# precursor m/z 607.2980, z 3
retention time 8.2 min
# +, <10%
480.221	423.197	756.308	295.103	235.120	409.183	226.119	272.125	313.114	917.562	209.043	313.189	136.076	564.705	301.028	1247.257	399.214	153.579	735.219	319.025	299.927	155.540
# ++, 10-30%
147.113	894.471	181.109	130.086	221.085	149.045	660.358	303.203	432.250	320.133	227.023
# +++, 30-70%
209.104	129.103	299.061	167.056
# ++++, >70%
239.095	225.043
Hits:
1. HAEAAGM[Oxidation]KNPHLDEGVK [99%]
PTMs: oxidation on M7
Formula: C76H122N24O26S
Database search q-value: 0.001
Fragment ions: {"y1": 147.113, "y3": 303.203, "y4": 432.250, "y6": 660.358, "y7++": 399.214, "y8": 894.471, "b2": 209.104, "b4": 409.183, "b5": 480.221, "y1-H2O": 129.103, "y1-NH3": 130.086, "b3-H2O": 320.133, "a2": 181.109, "internal AEA": 272.125}

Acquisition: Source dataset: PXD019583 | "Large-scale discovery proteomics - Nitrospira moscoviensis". Source species: Nitrospira moscoviensis. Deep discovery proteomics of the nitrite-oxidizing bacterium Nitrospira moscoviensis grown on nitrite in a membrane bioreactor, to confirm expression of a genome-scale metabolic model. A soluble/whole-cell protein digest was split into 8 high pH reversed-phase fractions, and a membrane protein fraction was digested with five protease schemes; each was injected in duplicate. Sample details: strain: M-1; genome: NZ_CP011801.1; material: cells; medium: NOB mineral salts medium with nitrite; setting: membrane bioreactor, steady state; extract: membrane protein fraction (DDM solubilised). Proteins were digested with trypsin. Data were collected on Q Exactive.